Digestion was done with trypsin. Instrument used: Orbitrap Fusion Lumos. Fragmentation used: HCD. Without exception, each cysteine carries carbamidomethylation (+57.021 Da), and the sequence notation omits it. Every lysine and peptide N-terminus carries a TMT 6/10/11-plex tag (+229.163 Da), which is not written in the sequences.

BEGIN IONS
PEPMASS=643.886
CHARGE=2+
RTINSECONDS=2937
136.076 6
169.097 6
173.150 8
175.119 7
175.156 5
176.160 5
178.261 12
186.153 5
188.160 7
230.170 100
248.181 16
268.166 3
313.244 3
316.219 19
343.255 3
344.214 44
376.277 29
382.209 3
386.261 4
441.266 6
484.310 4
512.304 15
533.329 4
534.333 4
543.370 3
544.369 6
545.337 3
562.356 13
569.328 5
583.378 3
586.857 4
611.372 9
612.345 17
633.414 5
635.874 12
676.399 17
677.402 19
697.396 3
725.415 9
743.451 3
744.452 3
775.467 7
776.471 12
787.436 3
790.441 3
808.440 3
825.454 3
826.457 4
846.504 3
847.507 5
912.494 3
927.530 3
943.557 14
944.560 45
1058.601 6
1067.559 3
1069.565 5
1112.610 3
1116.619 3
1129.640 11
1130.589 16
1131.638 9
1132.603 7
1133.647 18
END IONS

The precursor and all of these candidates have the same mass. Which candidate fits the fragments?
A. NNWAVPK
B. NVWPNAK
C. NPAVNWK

Best fit: C
Matching b and y ions: 3 for A, 3 for B and 11 for C.

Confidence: 99%
Matched peaks: intact tag (230.170); int(PAV) (268.166); a(1) (316.219); b(1) (344.214); y(1) (376.277); int(PAVN) (382.209); b(2) (441.266); a(3) (484.310); b(3) (512.304); y(2) (562.356); a(4) (583.378); b(4) (611.372); y(3) (676.399); b(5) (725.415); y(4) (775.467); y(5) (846.504); y(6) (943.557)